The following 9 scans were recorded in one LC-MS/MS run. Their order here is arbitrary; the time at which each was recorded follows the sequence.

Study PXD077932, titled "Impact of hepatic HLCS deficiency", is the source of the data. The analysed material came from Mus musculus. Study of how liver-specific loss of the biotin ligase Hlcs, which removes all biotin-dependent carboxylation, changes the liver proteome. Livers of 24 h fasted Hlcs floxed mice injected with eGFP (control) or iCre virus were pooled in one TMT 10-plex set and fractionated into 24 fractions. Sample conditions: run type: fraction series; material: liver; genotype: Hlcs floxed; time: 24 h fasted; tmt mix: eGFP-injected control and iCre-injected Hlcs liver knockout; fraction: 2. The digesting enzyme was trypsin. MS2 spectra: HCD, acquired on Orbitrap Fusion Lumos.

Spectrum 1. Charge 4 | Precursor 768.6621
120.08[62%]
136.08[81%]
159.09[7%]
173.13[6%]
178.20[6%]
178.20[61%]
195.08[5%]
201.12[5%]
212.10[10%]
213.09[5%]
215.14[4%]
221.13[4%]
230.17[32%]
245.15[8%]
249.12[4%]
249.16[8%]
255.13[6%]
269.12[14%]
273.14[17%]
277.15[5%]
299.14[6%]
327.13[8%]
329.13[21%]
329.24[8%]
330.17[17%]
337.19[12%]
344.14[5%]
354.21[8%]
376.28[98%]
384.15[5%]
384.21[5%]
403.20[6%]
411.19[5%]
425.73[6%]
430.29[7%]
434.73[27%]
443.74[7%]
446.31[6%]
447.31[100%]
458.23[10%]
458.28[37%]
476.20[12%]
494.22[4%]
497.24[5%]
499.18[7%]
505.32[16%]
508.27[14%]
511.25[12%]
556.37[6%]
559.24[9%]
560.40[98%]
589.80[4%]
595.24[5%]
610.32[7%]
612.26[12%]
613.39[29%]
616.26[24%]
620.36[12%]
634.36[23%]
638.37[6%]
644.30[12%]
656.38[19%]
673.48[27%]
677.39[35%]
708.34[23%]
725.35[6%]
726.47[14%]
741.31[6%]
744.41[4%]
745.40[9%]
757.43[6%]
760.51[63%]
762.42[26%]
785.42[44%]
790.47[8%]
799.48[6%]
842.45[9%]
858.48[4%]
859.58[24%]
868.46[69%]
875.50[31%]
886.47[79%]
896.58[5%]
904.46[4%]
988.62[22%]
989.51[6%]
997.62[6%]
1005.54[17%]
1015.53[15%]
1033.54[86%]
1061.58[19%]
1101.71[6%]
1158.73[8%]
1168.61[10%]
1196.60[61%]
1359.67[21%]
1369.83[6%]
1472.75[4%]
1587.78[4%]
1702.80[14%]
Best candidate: [TMT6plex]-VEPTETFYYIDDPNGLEVSIIAK[TMT6plex] 0.99
Ion assignments: 376.28 y1 | 447.31 y2 | 560.40 y3 | 673.48 y4 | 760.51 y5 | 859.58 y6 | 988.62 y7 | 1101.71 y8 | 1158.73 y9 | 1369.83 y11 | 329.24 b1 | 458.28 b2 | 656.38 b4 | 785.42 b5 | 886.47 b6 | 1033.54 b7 | 1196.60 b8 | 1359.67 b9 | 1472.75 b10 | 1587.78 b11 | 1702.80 b12 | 638.37 b4-H2O | 868.46 b6-H2O | 1015.53 b7-H2O | 757.43 a5 | 858.48 a6 | 1005.54 a7 | 1168.61 a8 | 173.13 int. SI-CO | 201.12 int. SI | 212.10 int. PN | 213.09 int. DP | 221.13 int. TF-CO | 249.12 int. TF | 249.16 int. YI-CO | 269.12 int. PNG | 277.15 int. YI | 299.14 int. YY-CO | 327.13 int. YY | 344.14 int. IDD | 384.15 int. DPNG | 511.25 int. PNGLE | 610.32 int. PNGLEV | 120.08 imm F | 136.08 imm Y | 230.17 whole tag
RT (min): 66.9

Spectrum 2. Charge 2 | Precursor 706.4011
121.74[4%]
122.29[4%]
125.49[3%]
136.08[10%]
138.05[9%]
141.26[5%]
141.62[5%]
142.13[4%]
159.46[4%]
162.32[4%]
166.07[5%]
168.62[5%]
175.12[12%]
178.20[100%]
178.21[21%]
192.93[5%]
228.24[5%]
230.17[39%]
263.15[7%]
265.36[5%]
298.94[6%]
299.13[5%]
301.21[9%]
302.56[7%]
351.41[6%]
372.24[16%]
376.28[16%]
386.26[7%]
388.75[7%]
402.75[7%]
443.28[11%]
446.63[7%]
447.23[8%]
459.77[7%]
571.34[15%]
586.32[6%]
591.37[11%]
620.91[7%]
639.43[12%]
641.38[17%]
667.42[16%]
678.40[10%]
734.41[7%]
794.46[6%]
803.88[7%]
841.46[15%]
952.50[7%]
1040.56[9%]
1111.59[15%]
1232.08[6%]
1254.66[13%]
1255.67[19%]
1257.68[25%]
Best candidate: [TMT6plex]-AAAQYSSQK[TMT6plex] 0.99
Ion assignments: 376.28 y1 | 591.37 y3 | 678.40 y4 | 841.46 y5 | 1040.56 y7 | 1111.59 y8 | 301.21 b1 | 372.24 b2 | 443.28 b3 | 571.34 b4 | 734.41 b5 | 952.50 y6-NH3 | 136.08 imm Y | 230.17 whole tag
RT (min): 20.1

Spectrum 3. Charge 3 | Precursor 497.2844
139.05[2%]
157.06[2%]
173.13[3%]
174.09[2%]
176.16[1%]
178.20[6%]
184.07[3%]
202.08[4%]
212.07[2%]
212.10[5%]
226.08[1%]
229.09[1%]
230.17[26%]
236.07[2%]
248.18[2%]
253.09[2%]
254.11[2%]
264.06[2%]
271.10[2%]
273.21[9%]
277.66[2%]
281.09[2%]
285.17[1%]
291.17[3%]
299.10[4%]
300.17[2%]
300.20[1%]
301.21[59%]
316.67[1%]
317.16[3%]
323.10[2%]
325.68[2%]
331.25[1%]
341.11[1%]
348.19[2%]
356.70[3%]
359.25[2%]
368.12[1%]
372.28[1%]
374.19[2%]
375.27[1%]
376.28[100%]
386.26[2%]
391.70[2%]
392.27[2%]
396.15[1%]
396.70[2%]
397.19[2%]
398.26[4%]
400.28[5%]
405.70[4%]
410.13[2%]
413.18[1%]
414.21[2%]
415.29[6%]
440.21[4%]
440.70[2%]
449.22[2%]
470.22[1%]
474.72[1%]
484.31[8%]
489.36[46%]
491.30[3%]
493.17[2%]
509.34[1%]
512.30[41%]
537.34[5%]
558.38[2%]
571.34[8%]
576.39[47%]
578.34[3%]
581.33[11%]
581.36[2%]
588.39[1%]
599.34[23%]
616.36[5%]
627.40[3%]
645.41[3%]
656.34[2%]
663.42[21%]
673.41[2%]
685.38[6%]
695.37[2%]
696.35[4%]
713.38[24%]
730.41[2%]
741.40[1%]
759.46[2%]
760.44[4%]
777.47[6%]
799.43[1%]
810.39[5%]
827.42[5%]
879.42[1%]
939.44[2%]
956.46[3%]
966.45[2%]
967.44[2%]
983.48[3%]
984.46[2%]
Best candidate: [TMT6plex]-APNSNNSSIK[TMT6plex] 0.99
Ion assignments: 376.28 y1 | 489.36 y2 | 576.39 y3 | 663.42 y4 | 777.47 y5 | 301.21 b1 | 398.26 b2 | 512.30 b3 | 599.34 b4 | 713.38 b5 | 827.42 b6 | 359.25 y1-NH3 | 558.38 y3-H2O | 645.41 y4-H2O | 759.46 y5-H2O | 760.44 y5-NH3 | 581.33 b4-H2O | 695.37 b5-H2O | 696.35 b5-NH3 | 810.39 b6-NH3 | 983.48 b8-H2O | 984.46 b8-NH3 | 273.21 a1 | 484.31 a3 | 571.34 a4 | 685.38 a5 | 799.43 a6 | 174.09 int. NS-CO | 184.07 int. NS-H2O | 202.08 int. NS | 212.10 int. PN | 229.09 int. NN | 413.18 int. PNSN | 230.17 whole tag
RT (min): 20.4

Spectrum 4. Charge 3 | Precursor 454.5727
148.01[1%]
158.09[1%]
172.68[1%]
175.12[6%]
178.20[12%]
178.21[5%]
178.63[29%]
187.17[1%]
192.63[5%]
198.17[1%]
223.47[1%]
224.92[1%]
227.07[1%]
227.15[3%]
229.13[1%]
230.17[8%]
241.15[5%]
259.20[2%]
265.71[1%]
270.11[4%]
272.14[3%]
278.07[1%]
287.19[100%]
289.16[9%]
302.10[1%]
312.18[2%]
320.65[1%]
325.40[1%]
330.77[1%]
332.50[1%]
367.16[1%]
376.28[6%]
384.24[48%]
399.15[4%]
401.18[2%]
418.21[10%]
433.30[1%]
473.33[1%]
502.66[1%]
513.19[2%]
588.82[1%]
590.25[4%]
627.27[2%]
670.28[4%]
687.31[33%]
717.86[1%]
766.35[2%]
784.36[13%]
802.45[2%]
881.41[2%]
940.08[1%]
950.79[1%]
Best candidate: [TMT6plex]-GPPPPPGDENR 0.99
Ion assignments: 175.12 y1 | 289.16 y2 | 418.21 y3 | 590.25 y5 | 687.31 y6 | 784.36 y7 | 881.41 y8 | 287.19 b1 | 384.24 b2 | 158.09 y1-NH3 | 272.14 y2-NH3 | 401.18 y3-NH3 | 670.28 y6-NH3 | 766.35 y7-H2O | 259.20 a1 | 270.11 int. PGD | 302.10 int. GDE | 367.16 int. PPGD | 399.15 int. PGDE | 513.19 int. PGDEN | 230.17 whole tag
RT (min): 17.1

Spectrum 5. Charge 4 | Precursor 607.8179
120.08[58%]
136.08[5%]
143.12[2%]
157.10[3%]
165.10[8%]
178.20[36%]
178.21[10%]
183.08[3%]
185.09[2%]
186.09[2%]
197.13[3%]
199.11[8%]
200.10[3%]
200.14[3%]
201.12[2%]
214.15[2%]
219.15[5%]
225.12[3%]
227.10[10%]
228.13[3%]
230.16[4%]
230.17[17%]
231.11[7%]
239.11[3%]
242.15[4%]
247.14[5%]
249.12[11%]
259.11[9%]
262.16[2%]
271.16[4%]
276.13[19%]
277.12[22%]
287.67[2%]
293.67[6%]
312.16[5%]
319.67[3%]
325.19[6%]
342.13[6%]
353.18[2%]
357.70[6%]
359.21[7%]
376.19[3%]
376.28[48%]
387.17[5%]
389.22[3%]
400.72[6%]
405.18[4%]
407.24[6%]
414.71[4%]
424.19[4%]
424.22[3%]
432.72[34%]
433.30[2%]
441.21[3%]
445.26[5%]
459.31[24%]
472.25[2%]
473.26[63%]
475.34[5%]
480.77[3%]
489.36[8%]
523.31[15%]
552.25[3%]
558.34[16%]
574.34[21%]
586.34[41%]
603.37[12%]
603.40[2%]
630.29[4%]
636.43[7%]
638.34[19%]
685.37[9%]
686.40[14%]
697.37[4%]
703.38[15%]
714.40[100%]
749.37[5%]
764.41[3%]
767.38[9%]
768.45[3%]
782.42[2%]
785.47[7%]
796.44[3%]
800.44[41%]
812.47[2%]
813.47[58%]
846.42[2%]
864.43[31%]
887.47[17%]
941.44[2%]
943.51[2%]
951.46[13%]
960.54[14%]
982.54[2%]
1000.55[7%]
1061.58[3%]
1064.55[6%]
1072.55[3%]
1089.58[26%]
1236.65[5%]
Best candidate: [TMT6plex]-ENLQVFEFQLSPEDM[Oxidation]K[TMT6plex] 0.99
Ion assignments: 376.28 y1 | 523.31 y2 | 262.16 y2^2 | 638.34 y3 | 319.67 y3^2 | 767.38 y4 | 864.43 y5 | 432.72 y5^2 | 951.46 y6 | 1064.55 y7 | 359.21 b1 | 473.26 b2 | 586.34 b3 | 714.40 b4 | 813.47 b5 | 960.54 b6 | 1089.58 b7 | 1236.65 b8 | 459.31 y2-CH4SO | 230.16 y2-CH4SO^2 | 574.34 y3-CH4SO | 287.67 y3-CH4SO^2 | 703.38 y4-CH4SO | 749.37 y4-H2O | 800.44 y5-CH4SO | 846.42 y5-H2O | 400.72 y5-CH4SO^2 | 887.47 y6-CH4SO | 1000.55 y7-CH4SO | 697.37 b4-NH3 | 796.44 b5-NH3 | 943.51 b6-NH3 | 1072.55 b7-NH3 | 445.26 a2 | 558.34 a3 | 686.40 a4 | 785.47 a5 | 1061.58 a7 | 157.10 int. SP-CO | 185.09 int. SP | 199.11 int. PE-CO | 200.14 int. NL-CO | 201.12 int. LS | 214.15 int. LQ-CO | 219.15 int. VF-CO | 227.10 int. PE | 228.13 int. NL | 242.15 int. LQ | 247.14 int. VF | 249.12 int. FE-CO | 259.11 int. FE-H2O | 276.13 int. FQ | 277.12 int. FE | 342.13 int. PED | 376.19 int. VFE | 387.17 int. EFQ-H2O | 389.22 int. FQL | 405.18 int. EFQ | 424.19 int. FEF | 552.25 int. FEFQ | 120.08 imm F | 230.17 whole tag
RT (min): 59.6

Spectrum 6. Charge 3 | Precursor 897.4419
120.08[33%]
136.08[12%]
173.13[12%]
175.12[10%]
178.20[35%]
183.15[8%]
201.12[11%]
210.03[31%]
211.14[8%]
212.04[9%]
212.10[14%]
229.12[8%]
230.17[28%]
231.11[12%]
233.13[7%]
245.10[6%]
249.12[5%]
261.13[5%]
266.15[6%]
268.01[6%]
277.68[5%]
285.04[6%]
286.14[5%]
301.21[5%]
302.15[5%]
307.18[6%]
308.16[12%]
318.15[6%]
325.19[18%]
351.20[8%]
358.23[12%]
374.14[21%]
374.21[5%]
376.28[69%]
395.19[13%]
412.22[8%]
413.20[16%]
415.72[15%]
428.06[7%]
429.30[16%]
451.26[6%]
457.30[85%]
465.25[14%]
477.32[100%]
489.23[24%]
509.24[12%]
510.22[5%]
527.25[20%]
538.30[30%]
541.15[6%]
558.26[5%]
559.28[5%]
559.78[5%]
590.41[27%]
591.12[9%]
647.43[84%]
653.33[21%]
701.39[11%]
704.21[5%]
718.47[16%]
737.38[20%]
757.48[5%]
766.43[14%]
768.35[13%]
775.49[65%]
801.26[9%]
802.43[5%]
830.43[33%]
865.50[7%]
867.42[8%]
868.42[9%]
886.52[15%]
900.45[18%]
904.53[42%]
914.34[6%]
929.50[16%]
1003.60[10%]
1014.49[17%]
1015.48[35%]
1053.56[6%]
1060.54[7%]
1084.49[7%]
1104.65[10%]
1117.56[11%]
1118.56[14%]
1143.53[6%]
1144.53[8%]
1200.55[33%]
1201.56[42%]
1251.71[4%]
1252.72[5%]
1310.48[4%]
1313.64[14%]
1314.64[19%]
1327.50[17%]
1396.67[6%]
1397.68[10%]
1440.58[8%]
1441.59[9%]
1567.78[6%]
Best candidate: [TMT6plex]-AGVPM[Oxidation]EVMGLM[Oxidation]LGEFVDDYTVR 0.99
Ion assignments: 175.12 y1 | 538.30 y4 | 653.33 y5 | 768.35 y6 | 867.42 y7 | 1014.49 y8 | 1143.53 y9 | 1200.55 y10 | 1313.64 y11 | 301.21 b1 | 358.23 b2 | 457.30 b3 | 701.39 b5 | 830.43 b6 | 929.50 b7 | 1060.54 b8 | 1117.56 b9 | 1396.67 y12-CH4SO | 766.43 b6-CH4SO | 865.50 b7-CH4SO | 1053.56 b9-CH4SO | 429.30 a3 | 802.43 a6 | 302.15 int. MGL | 318.15 int. GLM[Oxidation] | 374.14 int. PM[Oxidation]E | 374.21 int. LM[Oxidation]L | 120.08 imm F | 136.08 imm Y | 230.17 whole tag | 868.42 y7 isotope | 1118.56 b9 isotope | 1201.56 y10 isotope | 1314.64 y11 isotope
RT (min): 69.0

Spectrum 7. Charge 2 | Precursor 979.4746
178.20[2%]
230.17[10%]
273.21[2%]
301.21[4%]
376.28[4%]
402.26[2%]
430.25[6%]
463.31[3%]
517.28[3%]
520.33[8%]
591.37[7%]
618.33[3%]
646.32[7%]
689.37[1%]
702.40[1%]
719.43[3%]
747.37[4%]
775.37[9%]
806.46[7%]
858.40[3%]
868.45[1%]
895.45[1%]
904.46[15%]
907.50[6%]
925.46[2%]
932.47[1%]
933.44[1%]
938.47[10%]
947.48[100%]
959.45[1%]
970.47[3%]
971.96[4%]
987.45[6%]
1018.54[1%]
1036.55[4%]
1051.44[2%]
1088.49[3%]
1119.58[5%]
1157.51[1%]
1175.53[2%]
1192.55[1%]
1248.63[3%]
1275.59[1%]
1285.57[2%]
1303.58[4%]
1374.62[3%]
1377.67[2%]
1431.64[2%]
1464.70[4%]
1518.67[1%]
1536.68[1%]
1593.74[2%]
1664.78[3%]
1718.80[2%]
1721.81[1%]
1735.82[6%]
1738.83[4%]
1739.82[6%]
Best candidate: [TMT6plex]-AESEEM[Oxidation]ETSQAGSK[TMT6plex] 0.99
Ion assignments: 376.28 y1 | 463.31 y2 | 520.33 y3 | 591.37 y4 | 719.43 y5 | 806.46 y6 | 907.50 y7 | 1036.55 y8 | 301.21 b1 | 430.25 b2 | 517.28 b3 | 646.32 b4 | 775.37 b5 | 1051.44 b7 | 702.40 y5-NH3 | 1018.54 y8-H2O | 1119.58 y9-CH4SO | 1248.63 y10-CH4SO | 1377.67 y11-CH4SO | 1464.70 y12-CH4SO | 1593.74 y13-CH4SO | 858.40 b6-CH4SO | 987.45 b7-CH4SO | 1088.49 b8-CH4SO | 1175.53 b9-CH4SO | 1303.58 b10-CH4SO | 1374.62 b11-CH4SO | 1431.64 b12-CH4SO | 1518.67 b13-CH4SO | 273.21 a1 | 402.26 a2 | 618.33 a4 | 747.37 a5 | 947.48 p-CH4SO^2 | 970.47 p-H2O^2 | 230.17 whole tag
RT (min): 19.2

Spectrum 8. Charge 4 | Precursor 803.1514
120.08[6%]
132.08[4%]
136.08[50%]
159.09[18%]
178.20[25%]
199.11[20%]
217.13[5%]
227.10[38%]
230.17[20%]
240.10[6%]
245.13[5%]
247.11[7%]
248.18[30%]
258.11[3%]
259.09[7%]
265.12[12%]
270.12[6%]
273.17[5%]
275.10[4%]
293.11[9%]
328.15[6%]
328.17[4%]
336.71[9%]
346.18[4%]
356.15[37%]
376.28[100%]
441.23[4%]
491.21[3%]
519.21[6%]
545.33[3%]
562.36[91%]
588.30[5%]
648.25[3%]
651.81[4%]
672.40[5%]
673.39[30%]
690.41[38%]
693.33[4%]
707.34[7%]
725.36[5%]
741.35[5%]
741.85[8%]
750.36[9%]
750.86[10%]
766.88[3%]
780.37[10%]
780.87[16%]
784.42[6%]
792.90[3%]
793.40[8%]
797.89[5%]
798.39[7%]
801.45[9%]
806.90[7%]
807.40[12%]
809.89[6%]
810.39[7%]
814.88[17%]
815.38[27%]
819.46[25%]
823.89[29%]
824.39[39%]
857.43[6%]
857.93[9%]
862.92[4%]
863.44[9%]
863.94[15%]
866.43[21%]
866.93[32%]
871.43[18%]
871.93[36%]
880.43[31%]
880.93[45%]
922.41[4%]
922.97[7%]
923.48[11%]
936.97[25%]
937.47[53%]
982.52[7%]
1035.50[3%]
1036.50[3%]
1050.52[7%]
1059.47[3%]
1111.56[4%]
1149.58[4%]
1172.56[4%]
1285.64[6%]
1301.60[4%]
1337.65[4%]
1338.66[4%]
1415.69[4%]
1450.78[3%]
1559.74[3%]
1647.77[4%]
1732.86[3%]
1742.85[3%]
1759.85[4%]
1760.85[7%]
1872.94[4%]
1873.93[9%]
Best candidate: [TMT6plex]-FPTLEHC[Carbamidomethyl]TTGGESLLPEEYEQWK[TMT6plex] 0.99
Ion assignments: 376.28 y1 | 562.36 y2 | 690.41 y3 | 819.46 y4 | 982.52 y5 | 1111.56 y6 | 1337.65 y8 | 1559.74 b12 | 780.37 b12^2 | 823.89 b13^2 | 1759.85 b14 | 880.43 b14^2 | 1872.94 b15 | 936.97 b15^2 | 545.33 y2-NH3 | 273.17 y2-NH3^2 | 672.40 y3-H2O | 673.39 y3-NH3 | 801.45 y4-H2O | 814.88 b13-H2O^2 | 871.43 b14-H2O^2 | 199.11 int. PT | 227.10 int. PE | 240.10 int. EQ-H2O | 258.11 int. EQ | 259.09 int. EE | 265.12 int. EY-CO | 275.10 int. EY-H2O | 293.11 int. EY | 356.15 int. PEE | 441.23 int. PTLE | 519.21 int. PEEY | 648.25 int. PEEYE | 120.08 imm F | 136.08 imm Y | 159.09 imm W | 230.17 whole tag | 780.87 b12^2 isotope | 815.38 b13-H2O^2 isotope | 824.39 b13^2 isotope | 871.93 b14-H2O^2 isotope | 880.93 b14^2 isotope | 937.47 b15^2 isotope | 1338.66 y8 isotope | 1760.85 b14 isotope
RT (min): 51.9

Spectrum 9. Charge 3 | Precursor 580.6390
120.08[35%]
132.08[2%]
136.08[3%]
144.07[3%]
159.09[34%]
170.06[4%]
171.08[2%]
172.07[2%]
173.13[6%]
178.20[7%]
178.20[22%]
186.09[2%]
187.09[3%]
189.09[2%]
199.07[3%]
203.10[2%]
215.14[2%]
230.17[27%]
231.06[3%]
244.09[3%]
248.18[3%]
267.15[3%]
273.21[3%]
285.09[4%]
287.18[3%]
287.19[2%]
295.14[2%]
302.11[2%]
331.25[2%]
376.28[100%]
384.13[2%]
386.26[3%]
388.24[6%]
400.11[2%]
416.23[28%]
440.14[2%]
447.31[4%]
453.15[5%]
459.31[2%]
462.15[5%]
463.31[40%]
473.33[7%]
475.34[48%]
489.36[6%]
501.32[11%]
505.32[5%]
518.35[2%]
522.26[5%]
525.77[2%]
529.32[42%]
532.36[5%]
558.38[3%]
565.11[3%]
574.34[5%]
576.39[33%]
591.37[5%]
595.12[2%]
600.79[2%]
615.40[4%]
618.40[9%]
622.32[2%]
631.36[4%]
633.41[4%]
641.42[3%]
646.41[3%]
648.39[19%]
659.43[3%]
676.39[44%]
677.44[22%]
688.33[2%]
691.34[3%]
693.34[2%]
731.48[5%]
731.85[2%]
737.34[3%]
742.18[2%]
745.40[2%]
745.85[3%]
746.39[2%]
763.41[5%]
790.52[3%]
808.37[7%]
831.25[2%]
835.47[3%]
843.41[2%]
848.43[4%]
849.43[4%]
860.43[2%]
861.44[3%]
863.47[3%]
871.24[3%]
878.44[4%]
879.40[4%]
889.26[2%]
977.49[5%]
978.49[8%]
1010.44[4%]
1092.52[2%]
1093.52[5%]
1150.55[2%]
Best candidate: [TMT6plex]-GELFWDDGQSK[TMT6plex] 0.99
Ion assignments: 376.28 y1 | 463.31 y2 | 591.37 y3 | 648.39 y4 | 763.41 y5 | 878.44 y6 | 287.19 b1 | 416.23 b2 | 529.32 b3 | 676.39 b4 | 977.49 b6 | 1092.52 b7 | 574.34 y3-NH3 | 287.18 y3-H2O^2 | 631.36 y4-NH3 | 745.40 y5-H2O | 746.39 y5-NH3 | 860.43 y6-H2O | 388.24 a2 | 501.32 a3 | 186.09 int. GQ | 231.06 int. DD | 302.11 int. WD | 120.08 imm F | 159.09 imm W | 230.17 whole tag | 861.44 y6-H2O isotope
RT (min): 50.4